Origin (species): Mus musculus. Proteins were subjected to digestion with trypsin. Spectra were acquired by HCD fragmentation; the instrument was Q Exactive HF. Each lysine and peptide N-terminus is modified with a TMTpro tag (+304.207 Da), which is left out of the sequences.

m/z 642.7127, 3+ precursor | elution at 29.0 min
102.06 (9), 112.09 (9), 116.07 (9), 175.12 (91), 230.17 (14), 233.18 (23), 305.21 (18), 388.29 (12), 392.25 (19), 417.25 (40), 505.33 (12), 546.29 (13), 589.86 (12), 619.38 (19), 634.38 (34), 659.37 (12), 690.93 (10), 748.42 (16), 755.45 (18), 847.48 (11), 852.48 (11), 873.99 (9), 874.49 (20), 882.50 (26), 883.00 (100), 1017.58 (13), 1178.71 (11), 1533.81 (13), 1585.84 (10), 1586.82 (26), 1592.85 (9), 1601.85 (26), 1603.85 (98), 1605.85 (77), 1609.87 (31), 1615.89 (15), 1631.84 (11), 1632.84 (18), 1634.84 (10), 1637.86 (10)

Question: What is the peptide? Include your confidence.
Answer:
1) SLNESKIEIER, probability 0.99

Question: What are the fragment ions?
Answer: 175.12 y1; 417.25 y3; 546.29 y4; 659.37 y5; 1178.71 y7; 589.86 y7^2+; 392.25 b1; 505.33 b2; 619.38 b3; 748.42 b4; 634.38 b6^2+; 690.93 b7^2+; 755.45 b8^2+; 102.06 imm(E); 112.09 imm(R-NH3); 305.21 cleaved tag

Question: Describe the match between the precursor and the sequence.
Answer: +4.3 ppm, based on a calculated m/z of 642.7099.

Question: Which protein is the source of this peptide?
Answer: Desmoplakin (Dsp, E9Q557), residues 1707 to 1717.

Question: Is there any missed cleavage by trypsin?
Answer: 1; cleavage was missed after K6.

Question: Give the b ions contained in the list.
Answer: b1, b2, b3, b4, b6, b7 and b8.